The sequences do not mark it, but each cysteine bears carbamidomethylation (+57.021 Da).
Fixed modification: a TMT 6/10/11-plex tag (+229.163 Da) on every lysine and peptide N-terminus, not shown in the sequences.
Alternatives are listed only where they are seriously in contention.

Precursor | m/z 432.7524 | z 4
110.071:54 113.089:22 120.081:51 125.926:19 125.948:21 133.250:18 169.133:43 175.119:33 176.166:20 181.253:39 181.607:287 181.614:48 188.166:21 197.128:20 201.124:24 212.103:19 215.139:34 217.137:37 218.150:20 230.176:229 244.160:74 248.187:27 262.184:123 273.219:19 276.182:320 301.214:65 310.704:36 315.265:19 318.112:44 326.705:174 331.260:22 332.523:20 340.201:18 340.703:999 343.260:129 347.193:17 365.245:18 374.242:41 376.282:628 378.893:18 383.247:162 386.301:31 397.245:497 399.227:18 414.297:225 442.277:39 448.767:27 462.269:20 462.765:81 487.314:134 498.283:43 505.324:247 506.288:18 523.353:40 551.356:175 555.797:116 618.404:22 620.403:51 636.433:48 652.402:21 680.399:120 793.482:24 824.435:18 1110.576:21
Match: IAHELMADLEK - firm, 99%
PTMs: only the fixed ones; Elemental formula: C71[13C]8H132N16[15N]2O22S; Precursor mass error: +6.4 ppm; Intensity explained: 67%; Cleavages seen: 10 of 10; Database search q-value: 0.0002; Organism: Escherichia coli; Order taken from the database: none
Fragment assignments: 110.071 [imm H] | 244.160 [y2-H2O++] | 276.182 [b3++] | 315.265 [a1] | 318.112 [internal-MAD] | 340.703 [b4++] | 343.260 [b1] | 347.193 [y10++++] | 376.282 [y1] | 386.301 [a2] | 397.245 [b5++] | 414.297 [b2] | 462.765 [b6++] | 487.314 [y2-H2O] | 498.283 [b7++] | 505.324 [y2] | 523.353 [a3] | 551.356 [b3] | 555.797 [b8++] | 618.404 [y3] | 652.402 [a4] | 680.399 [b4] | 793.482 [b5] | 1110.576 [b8]

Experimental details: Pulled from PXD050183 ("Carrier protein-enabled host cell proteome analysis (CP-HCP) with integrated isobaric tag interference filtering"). The specimen is from Escherichia coli. Conditions of this sample: strain: DH5-alpha; material: cell lysate digest; medium: LB broth. The proteins were cleaved with trypsin. Acquisition details: instrument Orbitrap Fusion, fragmentation HCD.